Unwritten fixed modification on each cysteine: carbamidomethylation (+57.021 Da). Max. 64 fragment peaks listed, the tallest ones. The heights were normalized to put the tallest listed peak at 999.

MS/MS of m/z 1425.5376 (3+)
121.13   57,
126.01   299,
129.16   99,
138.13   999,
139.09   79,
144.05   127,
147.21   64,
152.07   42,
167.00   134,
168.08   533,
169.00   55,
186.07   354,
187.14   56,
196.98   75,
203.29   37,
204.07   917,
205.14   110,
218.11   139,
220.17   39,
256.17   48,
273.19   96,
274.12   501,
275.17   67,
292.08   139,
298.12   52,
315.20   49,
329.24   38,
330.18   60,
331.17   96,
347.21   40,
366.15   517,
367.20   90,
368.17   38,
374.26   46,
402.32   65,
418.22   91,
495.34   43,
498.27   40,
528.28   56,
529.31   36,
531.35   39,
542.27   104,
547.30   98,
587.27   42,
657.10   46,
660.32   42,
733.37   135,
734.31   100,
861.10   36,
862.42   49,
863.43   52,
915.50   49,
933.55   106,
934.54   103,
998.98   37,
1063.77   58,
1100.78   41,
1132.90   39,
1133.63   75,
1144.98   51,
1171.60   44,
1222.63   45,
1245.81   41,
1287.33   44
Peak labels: no assignments
Best hit: no confident match
Neutral mass: 4273.591 Da

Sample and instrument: Derived from Homo sapiens. Conditions of this sample: material: fresh frozen brain tissue; clinical group: normal brain. Source instrument: Orbitrap Fusion Lumos. Fragment masses are of low resolution, good to about 0.5 m/z.